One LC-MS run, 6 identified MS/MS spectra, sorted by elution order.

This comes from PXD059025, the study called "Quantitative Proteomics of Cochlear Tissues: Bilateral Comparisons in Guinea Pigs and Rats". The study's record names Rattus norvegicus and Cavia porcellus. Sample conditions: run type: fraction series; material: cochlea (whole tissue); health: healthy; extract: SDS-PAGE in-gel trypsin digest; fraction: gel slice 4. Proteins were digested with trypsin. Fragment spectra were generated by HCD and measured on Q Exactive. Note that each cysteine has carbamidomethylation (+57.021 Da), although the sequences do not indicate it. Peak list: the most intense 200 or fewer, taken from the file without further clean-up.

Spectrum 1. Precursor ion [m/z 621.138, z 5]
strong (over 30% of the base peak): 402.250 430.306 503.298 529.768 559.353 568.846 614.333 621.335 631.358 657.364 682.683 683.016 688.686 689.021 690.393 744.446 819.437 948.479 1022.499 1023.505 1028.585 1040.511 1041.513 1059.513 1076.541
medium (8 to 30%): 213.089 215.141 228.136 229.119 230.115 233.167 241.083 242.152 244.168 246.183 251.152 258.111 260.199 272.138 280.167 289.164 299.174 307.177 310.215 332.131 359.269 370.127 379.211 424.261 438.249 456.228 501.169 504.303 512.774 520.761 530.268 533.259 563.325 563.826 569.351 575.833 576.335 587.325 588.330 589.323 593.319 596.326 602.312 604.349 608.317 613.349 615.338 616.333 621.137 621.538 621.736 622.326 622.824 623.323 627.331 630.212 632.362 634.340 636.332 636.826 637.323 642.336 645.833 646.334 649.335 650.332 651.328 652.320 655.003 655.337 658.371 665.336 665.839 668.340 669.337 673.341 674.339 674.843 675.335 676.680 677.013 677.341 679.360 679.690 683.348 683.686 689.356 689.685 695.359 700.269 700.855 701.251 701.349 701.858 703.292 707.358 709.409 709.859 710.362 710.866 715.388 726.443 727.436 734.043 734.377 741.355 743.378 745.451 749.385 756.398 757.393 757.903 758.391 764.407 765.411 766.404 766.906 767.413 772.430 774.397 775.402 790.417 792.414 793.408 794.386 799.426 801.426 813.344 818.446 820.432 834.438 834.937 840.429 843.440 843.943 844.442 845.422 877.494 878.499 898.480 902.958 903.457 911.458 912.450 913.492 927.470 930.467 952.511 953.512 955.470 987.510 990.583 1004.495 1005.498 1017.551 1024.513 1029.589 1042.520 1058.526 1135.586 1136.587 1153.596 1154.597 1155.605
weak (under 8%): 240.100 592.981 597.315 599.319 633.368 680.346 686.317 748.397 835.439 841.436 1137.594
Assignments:
mz,ion
289.164,y2
402.250,y3
503.298,y4
631.358,y5
744.446,y6
668.340,b6
1040.511,b10
520.761,b10 2+
1153.596,b11
645.833,b12 2+
674.339,b13 2+
709.859,b14 2+
766.404,b15 2+
843.440,b17 2+
608.317,b18 3+
272.138,y2-NH3
613.349,y5-H2O
614.333,y5-NH3
307.177,y5-H2O 2+
438.249,b4-H2O
650.332,b6-H2O
707.358,b7-H2O
794.386,b8-H2O
1022.499,b10-H2O
1135.586,b11-H2O
636.826,b12-H2O 2+
665.336,b13-H2O 2+
700.855,b14-H2O 2+
757.393,b15-H2O 2+
834.438,b17-H2O 2+
903.457,b18-NH3 2+
621.137,p 5+
242.152,int. GAL
379.211,int. IHGA
504.303,y4 13C
615.338,y5-NH3 13C
621.335,p 5+ 13C
621.538,p 5+ 13C2
621.736,p 5+ 13C3
632.362,y5 13C
633.368,y5 13C2
637.323,b12-H2O 2+ 13C
646.334,b12 2+ 13C
665.839,b13-H2O 2+ 13C
669.337,b6 13C
674.843,b13 2+ 13C
710.362,b14 2+ 13C
710.866,b14 2+ 13C2
745.451,y6 13C
766.906,b15 2+ 13C
767.413,b15 2+ 13C2
834.937,b17-H2O 2+ 13C
835.439,b17-H2O 2+ 13C2
843.943,b17 2+ 13C
844.442,b17 2+ 13C2
1023.505,b10-H2O 13C
1024.513,b10-H2O 13C2
1041.513,b10 13C
1042.520,b10 13C2
1136.587,b11-H2O 13C
1137.594,b11-H2O 13C2
1154.597,b11 13C
1155.605,b11 13C2
Shortlist:
1) EAVRPDGSLDIHGALPGHTGTYILQTLNR: 99%

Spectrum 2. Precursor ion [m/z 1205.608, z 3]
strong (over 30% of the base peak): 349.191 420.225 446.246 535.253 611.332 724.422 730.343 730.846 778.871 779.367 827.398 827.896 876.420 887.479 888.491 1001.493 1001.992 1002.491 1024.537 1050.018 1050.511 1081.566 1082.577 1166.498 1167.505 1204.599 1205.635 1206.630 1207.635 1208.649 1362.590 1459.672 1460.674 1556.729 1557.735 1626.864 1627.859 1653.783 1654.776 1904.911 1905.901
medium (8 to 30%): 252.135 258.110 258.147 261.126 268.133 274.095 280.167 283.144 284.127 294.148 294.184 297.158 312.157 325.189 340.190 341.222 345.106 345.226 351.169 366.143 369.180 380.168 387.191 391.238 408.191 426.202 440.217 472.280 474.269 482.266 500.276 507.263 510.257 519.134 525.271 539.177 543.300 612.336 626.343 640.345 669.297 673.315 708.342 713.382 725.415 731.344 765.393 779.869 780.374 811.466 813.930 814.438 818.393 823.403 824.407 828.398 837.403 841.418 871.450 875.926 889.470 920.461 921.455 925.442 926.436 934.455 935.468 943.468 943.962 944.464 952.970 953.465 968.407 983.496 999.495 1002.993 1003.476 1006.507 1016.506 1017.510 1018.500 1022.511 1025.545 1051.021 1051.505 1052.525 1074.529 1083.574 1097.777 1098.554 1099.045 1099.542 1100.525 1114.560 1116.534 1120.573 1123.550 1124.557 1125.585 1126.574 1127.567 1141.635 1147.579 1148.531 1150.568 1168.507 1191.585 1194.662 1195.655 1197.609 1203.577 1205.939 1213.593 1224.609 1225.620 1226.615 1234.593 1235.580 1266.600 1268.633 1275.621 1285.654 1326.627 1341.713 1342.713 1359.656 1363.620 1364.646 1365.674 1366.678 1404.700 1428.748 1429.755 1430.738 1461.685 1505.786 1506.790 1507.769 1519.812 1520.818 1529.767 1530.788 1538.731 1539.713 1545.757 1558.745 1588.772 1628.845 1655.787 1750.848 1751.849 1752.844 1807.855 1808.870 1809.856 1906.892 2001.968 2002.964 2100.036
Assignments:
mz,ion
420.225,y4
535.253,y5
268.133,y5 2+
968.407,y10
1166.498,y12
1459.672,y15
730.343,y15 2+
1556.729,y16
778.871,y16 2+
1653.783,y17
827.398,y17 2+
1750.848,y18
875.926,y18 2+
1807.855,y19
1904.911,y20
952.970,y20 2+
2001.968,y21
1001.493,y21 2+
1050.018,y22 2+
1098.554,y23 2+
387.191,b4
500.276,b5
1024.537,b11
1081.566,b12
1225.620,b14
673.315,y14-NH3 2+
1538.731,y16-H2O
1539.713,y16-NH3
818.393,y17-H2O 2+
944.464,y20-NH3 2+
312.157,b3-H2O
369.180,b4-H2O
482.266,b5-H2O
1150.568,b13-H2O
472.280,a5
252.135,int. GPP
258.147,int. LSG
294.184,int. PPV
349.191,int. GPPP
391.238,int. PPPV
426.202,int. PSGPS
446.246,int. PPPPG
525.271,int. PSGPSV
543.300,int. PPPPPG
730.846,y15 2+ 13C
731.344,y15 2+ 13C2
779.367,y16 2+ 13C
779.869,y16 2+ 13C2
780.374,y16 2+ 13C3
827.896,y17 2+ 13C
828.398,y17 2+ 13C2
876.420,y18 2+ 13C
953.465,y20 2+ 13C
1001.992,y21 2+ 13C
1002.491,y21 2+ 13C2
1002.993,y21 2+ 13C3
1025.545,b11 13C
1050.511,y22 2+ 13C
1051.021,y22 2+ 13C2
1082.577,b12 13C
1083.574,b12 13C2
1167.505,y12 13C
1168.507,y12 13C2
1226.615,b14 13C
1460.674,y15 13C
1461.685,y15 13C2
1557.735,y16 13C
1558.745,y16 13C2
1654.776,y17 13C
1655.787,y17 13C2
1751.849,y18 13C
1752.844,y18 13C2
1808.870,y19 13C
1905.901,y20 13C
1906.892,y20 13C2
2002.964,y21 13C
Shortlist:
1) ELSGLPSGPSVGSGPPPPPPGPPPPPVPTSSGSDDSASR: 99%

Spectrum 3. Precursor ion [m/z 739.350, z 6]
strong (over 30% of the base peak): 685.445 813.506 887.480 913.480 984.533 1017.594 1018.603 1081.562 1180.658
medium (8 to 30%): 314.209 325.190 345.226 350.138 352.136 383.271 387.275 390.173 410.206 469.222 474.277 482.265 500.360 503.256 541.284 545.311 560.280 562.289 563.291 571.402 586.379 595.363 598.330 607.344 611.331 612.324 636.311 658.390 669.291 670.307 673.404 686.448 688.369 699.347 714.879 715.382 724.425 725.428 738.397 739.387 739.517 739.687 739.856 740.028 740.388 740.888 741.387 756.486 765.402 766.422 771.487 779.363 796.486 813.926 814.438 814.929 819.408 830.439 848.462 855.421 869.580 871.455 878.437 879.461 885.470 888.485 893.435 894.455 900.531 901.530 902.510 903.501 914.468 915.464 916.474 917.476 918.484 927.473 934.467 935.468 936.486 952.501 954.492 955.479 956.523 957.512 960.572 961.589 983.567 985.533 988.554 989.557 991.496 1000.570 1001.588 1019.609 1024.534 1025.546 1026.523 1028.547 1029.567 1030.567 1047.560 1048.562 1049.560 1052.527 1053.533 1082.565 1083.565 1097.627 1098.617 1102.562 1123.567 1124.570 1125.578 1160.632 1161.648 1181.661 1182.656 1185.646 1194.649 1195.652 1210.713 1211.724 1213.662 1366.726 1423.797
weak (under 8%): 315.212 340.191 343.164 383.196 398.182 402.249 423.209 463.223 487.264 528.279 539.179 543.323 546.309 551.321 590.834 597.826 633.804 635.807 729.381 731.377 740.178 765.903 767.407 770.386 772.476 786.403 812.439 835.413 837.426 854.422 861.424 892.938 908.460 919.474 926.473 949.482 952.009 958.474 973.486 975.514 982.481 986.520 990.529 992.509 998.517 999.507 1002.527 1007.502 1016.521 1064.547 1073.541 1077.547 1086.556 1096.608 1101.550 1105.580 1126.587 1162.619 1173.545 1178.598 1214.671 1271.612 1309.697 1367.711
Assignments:
mz,ion
345.226,y3
611.331,y5
887.480,y7
1024.534,y8
1081.562,y9
541.284,y9 2+
1194.649,y10
597.826,y10 2+
714.879,y12 2+
765.402,y13 2+
813.926,y14 2+
935.468,y16 2+
999.507,y17 2+
669.291,b6
926.473,y16-H2O 2+
539.179,b5-NH3
715.382,y12 2+ 13C
765.903,y13 2+ 13C
888.485,y7 13C
1082.565,y9 13C
1083.565,y9 13C2
1195.652,y10 13C
Shortlist:
1) DDNPNLPPFQRPEAEAM[+15.9949]CTSFQENPTSFLGHYLHEVAR: 90%

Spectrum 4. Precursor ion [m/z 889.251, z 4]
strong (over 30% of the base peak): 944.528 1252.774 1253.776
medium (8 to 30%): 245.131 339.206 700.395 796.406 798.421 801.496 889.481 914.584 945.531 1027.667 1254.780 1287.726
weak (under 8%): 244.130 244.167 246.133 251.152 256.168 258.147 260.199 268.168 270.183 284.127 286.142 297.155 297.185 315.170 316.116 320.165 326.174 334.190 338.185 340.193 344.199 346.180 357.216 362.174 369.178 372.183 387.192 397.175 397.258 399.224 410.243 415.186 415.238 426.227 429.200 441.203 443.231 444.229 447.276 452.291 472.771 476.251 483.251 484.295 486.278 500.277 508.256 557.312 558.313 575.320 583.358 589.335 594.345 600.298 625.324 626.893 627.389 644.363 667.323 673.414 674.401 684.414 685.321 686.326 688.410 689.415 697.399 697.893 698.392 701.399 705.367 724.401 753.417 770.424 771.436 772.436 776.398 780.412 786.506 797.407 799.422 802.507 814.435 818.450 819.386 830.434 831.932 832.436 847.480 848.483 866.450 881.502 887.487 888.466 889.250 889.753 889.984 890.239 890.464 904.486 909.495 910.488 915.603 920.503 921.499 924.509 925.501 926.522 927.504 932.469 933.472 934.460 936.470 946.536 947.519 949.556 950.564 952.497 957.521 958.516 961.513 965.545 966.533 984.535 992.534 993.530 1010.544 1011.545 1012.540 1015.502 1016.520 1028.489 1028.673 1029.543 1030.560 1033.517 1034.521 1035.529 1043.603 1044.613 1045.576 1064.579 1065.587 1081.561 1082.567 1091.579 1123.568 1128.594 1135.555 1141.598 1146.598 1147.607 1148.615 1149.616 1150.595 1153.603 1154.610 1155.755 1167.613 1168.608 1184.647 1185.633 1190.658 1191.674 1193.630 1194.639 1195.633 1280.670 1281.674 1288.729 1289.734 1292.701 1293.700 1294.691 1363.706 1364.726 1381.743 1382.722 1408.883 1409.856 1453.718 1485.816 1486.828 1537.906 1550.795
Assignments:
mz,ion
260.199,y2
397.258,y3
484.295,y4
583.358,y5
684.414,y6
847.480,y7
944.528,y8
472.771,y8 2+
1043.603,y9
1190.658,y10
1287.726,y11
644.363,y11 2+
1485.816,y13
1081.561,y19 2+
1147.607,y32 3+
256.168,b3
357.216,b4
575.320,b6
688.410,b7
753.417,b15 2+
984.535,b19 2+
334.190,y6-NH3 2+
830.434,y7-NH3
415.238,y7-H2O 2+
926.522,y8-H2O
927.504,y8-NH3
1016.520,y18-NH3 2+
1141.598,y20-NH3 2+
1381.743,y25-NH3 2+
339.206,b4-H2O
410.243,b5-H2O
557.312,b6-H2O
818.450,b16-NH3 2+
244.130,int. AAT
315.170,int. AATA
320.165,int. TAF
338.185,int. SHL
344.199,int. PFV
346.180,int. TPF
362.174,int. PYT
443.231,int. PTPF
447.276,int. PVHL
476.251,int. FISQ
594.345,int. PVHLF
705.367,int. PFVPYT
558.313,b6-H2O 13C
689.415,b7 13C
848.483,y7 13C
945.531,y8 13C
946.536,y8 13C2
1044.613,y9 13C
1288.729,y11 13C
1289.734,y11 13C2
1486.828,y13 13C
Shortlist:
1) LAATAFISQGVPVHLFSDITPTPFVPYTVSHLK: 90%
Further peaks fit a co-eluting peptide: GPAAAAHDAGITIFSVGVAWAPLDDLK (3+, m/z 888.48): y6 700.395, y7 771.436, b10 819.386, b11 932.469, b12 1033.517, b13 1146.598, y11 1184.647

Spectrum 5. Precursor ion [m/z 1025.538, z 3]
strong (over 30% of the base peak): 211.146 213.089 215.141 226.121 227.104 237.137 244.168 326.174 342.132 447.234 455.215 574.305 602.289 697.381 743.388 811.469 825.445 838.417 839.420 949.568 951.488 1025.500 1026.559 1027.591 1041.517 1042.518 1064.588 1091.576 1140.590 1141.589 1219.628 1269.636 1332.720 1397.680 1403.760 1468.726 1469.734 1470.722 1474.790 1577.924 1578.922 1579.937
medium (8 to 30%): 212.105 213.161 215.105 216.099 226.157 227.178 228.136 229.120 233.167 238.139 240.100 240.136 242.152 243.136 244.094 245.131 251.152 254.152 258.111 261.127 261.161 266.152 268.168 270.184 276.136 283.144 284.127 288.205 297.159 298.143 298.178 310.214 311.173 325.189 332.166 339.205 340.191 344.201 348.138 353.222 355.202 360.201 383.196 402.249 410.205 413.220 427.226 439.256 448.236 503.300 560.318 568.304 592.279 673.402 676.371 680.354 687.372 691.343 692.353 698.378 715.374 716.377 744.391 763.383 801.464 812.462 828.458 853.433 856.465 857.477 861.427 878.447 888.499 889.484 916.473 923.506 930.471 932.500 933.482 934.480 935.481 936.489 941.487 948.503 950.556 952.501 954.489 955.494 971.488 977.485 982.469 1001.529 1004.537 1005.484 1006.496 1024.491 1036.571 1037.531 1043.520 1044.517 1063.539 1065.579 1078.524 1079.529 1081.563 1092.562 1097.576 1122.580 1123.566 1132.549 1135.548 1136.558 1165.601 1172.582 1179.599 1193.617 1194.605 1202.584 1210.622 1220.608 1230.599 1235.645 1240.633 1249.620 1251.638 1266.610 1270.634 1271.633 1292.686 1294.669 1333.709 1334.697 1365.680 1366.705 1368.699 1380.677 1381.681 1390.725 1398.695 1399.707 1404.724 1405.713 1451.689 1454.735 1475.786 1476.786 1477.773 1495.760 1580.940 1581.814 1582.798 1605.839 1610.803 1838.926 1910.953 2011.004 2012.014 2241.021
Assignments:
mz,ion
360.201,y3
447.234,y4
560.318,y5
697.381,y6
825.445,y7
413.220,y7 2+
954.489,y8
1041.517,y9
1140.590,y10
1269.636,y11
1397.680,y12
1468.726,y13
1581.814,y14
1838.926,y16
2011.004,y18
237.137,b2
691.343,b6
838.417,b7
951.488,b8
1064.588,b9
680.354,y6-NH3
340.191,y6-H2O 2+
936.489,y8-H2O
1122.580,y10-H2O
1123.566,y10-NH3
1251.638,y11-H2O
1380.677,y12-NH3
1451.689,y13-NH3
1240.633,y22-NH3 2+
933.482,b8-H2O
574.305,b10-H2O 2+
1249.620,b22-NH3 2+
923.506,a8
342.132,int. PDE
455.215,int. PDEI
602.289,int. PDEIF
715.374,int. PDEIFL
238.139,b2 13C
448.236,y4 13C
692.353,b6 13C
716.377,int. PDEIFL 13C
839.420,b7 13C
934.480,b8-H2O 13C
935.481,b8-H2O 13C2
955.494,y8 13C
1042.518,y9 13C
1043.520,y9 13C2
1044.517,y9 13C3
1141.589,y10 13C
1270.634,y11 13C
1271.633,y11 13C2
1381.681,y12-NH3 13C
1469.734,y13 13C
2012.014,y18 13C
Shortlist:
1) HVPDEIFLLTAEQIAQEVSEQHLSQGR: 99%

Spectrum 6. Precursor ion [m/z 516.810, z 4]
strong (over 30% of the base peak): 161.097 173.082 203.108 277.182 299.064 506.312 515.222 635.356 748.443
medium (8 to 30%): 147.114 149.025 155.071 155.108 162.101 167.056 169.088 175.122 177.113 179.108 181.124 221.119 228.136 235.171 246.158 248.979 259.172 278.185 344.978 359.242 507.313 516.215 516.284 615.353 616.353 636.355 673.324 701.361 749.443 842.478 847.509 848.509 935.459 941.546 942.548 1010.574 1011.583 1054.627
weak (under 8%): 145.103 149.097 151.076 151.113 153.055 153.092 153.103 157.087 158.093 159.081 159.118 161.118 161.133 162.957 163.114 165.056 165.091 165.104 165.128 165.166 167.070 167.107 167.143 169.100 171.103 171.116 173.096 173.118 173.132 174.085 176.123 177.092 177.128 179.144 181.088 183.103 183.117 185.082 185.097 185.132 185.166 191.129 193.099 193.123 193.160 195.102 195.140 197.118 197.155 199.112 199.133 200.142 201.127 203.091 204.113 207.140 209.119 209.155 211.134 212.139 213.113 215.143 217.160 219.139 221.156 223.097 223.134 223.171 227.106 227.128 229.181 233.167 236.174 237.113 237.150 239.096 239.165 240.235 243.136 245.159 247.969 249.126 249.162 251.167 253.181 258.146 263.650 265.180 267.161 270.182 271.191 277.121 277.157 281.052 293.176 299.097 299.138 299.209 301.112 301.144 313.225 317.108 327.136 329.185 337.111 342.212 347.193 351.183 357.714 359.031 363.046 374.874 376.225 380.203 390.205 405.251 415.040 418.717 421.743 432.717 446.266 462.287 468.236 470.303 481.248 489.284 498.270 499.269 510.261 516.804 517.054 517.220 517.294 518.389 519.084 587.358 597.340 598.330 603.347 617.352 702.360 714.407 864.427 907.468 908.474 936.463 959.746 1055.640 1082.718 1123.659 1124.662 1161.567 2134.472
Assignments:
mz,ion
175.122,y1
246.158,y2
359.242,y3
506.312,y4
635.356,y5
748.443,y6
847.509,y7
1010.574,y8
1123.659,y9
200.142,b2
615.353,b6
357.714,b7 2+
842.478,b9
421.743,b9 2+
941.546,b10
1054.627,b11
158.093,y1-NH3
342.212,y3-NH3
489.284,y4-NH3
603.347,y10-NH3 2+
183.117,b2-NH3
498.270,b5-H2O
597.340,b6-H2O
598.330,b6-NH3
587.358,a6
516.804,p 4+
228.136,int. VAG
270.182,int. VVA
376.225,int. VIY
390.205,int. IEF
176.123,y1 13C
507.313,y4 13C
517.054,p 4+ 13C
616.353,b6 13C
617.352,b6 13C2
636.355,y5 13C
749.443,y6 13C
848.509,y7 13C
942.548,b10 13C
1011.583,y8 13C
1124.662,y9 13C
Shortlist:
1) KATSQVVAGVIYVIEFIAR: 99%